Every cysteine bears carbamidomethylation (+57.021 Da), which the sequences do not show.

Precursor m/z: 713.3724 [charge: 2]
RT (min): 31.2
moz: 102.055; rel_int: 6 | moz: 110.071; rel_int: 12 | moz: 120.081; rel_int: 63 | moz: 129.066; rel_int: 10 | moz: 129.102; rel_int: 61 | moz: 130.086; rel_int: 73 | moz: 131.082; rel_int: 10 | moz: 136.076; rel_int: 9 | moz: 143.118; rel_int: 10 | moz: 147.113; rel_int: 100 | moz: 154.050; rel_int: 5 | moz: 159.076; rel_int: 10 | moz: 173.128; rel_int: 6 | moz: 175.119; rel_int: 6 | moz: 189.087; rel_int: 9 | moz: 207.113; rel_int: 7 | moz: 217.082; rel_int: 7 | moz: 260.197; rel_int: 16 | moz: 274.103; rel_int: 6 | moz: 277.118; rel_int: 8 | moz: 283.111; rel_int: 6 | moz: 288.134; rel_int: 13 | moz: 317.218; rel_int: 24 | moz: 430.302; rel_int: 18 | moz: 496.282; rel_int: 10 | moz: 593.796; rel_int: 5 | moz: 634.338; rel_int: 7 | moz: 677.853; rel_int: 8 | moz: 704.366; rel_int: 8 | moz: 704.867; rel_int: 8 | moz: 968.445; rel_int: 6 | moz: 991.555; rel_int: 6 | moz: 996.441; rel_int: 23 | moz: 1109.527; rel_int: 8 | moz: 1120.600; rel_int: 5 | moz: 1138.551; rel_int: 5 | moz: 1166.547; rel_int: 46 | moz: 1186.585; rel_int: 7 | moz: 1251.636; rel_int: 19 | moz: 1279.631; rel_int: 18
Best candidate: ASFEFREELGIK (prob. 99%)
Modifications: none | Molecular formula: C65H100N16O20 | Monoisotopic mass: 1424.7300 Da | Mass error: +0.2 ppm | Intensity explained: 85% | Bonds covered: 8 of 11 | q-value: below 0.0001 | Organism: Aliivibrio salmonicida | Observed mass: 1424.730 Da | Order taken from the database: F5-E8
Explained peaks:
moz: 102.055; rel_int: 6; label: immonium E | moz: 110.071; rel_int: 12; label: ? | moz: 120.081; rel_int: 63; label: immonium F | moz: 129.066; rel_int: 10; label: ? | moz: 129.102; rel_int: 61; label: y1-H2O | moz: 130.086; rel_int: 73; label: y1-NH3 | moz: 131.082; rel_int: 10; label: a2 | moz: 136.076; rel_int: 9; label: ? | moz: 143.118; rel_int: 10; label: ? | moz: 147.113; rel_int: 100; label: y1 | moz: 154.050; rel_int: 5; label: ? | moz: 159.076; rel_int: 10; label: b2 | moz: 173.128; rel_int: 6; label: ? | moz: 175.119; rel_int: 6; label: ? | moz: 189.087; rel_int: 9; label: ? | moz: 207.113; rel_int: 7; label: ? | moz: 217.082; rel_int: 7; label: ? | moz: 260.197; rel_int: 16; label: y2 | moz: 274.103; rel_int: 6; label: ? | moz: 277.118; rel_int: 8; label: FE internal | moz: 283.111; rel_int: 6; label: ? | moz: 288.134; rel_int: 13; label: b3-H2O | moz: 317.218; rel_int: 24; label: y3 | moz: 430.302; rel_int: 18; label: y4 | moz: 496.282; rel_int: 10; label: y8++ | moz: 593.796; rel_int: 5; label: ? | moz: 634.338; rel_int: 7; label: y10++ | moz: 677.853; rel_int: 8; label: y11++ | moz: 704.366; rel_int: 8; label: p-H2O++ | moz: 704.867; rel_int: 8; label: p-H2O++ isotope | moz: 968.445; rel_int: 6; label: a8 | moz: 991.555; rel_int: 6; label: y8 | moz: 996.441; rel_int: 23; label: b8 | moz: 1109.527; rel_int: 8; label: b9 | moz: 1120.600; rel_int: 5; label: y9 | moz: 1138.551; rel_int: 5; label: a10 | moz: 1166.547; rel_int: 46; label: b10 | moz: 1186.585; rel_int: 7; label: ? | moz: 1251.636; rel_int: 19; label: a11 | moz: 1279.631; rel_int: 18; label: b11

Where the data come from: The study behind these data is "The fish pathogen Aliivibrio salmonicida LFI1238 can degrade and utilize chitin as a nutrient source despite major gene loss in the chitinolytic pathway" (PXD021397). Taxon: Aliivibrio salmonicida LFI1238. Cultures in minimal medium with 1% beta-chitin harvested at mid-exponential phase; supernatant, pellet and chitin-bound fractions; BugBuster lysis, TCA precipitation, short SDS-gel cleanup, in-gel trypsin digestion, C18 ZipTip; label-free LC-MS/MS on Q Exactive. Sample details: strain: LFI1238; medium: minimal medium with 1% beta-chitin as sole carbon source; time: mid-exponential phase. For digestion, trypsin was used. The measurements used Q Exactive as the mass spectrometer and HCD for fragmentation.